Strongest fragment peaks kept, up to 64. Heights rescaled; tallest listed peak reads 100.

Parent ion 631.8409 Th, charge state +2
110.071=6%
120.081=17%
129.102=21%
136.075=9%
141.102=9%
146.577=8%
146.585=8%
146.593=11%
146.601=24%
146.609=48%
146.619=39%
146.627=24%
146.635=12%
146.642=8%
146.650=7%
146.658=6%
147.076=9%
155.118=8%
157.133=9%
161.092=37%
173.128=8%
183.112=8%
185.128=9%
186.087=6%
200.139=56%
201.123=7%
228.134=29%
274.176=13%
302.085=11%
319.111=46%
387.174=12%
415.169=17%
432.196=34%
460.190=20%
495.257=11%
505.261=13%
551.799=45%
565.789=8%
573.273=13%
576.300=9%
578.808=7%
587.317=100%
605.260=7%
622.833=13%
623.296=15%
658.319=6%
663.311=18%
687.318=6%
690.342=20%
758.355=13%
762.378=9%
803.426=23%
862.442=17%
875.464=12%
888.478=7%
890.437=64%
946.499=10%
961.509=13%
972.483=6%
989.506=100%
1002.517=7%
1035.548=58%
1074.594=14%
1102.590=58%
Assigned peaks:
  161.092 y2 +AA
  274.176 y3 +L
  888.478 y8
  1035.548 y9 +F
  228.134 b2 +NI
  890.437 b7
  989.506 b8 +V
  495.257 b8^2
  1102.590 b9 +L
  551.799 b9^2
  587.317 b10^2 +A
  972.483 b8-NH3
  578.808 b10-NH3^2
  200.139 a2
  862.442 a7
  961.509 a8
  1074.594 a9
  622.833 parent-H2O^2
  157.133 internal LA-CO
  185.128 internal LA
  120.081 F immonium
Matches:
- NIFERTEVLAA: 0.99
PTMs: none
Elemental formula: C56H91N15O18
Precursor mass error: +0.5 ppm
Bond coverage: 6 of 10
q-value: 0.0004
From protein: Syndecan-4 (SDC4, P31431)
Protein positions: 139-149
Taxon: Homo sapiens
Order not shown by the fragments: N1-I2, E4-E7

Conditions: The sample was taken from Homo sapiens. Experimental condition: run type: fraction series; strain: SK-N-MC expressing HLA-A*02:01; material: cells; health: Ewing sarcoma; treatment: interferon gamma; dose: 100 IU/mL; time: 24 h; extract: HLA class I peptides (bb7.2 immunoprecipitation); fraction: 3. The experiment did not involve protease digestion of the sample. Peptides were fragmented with HCD and the spectra were recorded on Orbitrap Fusion.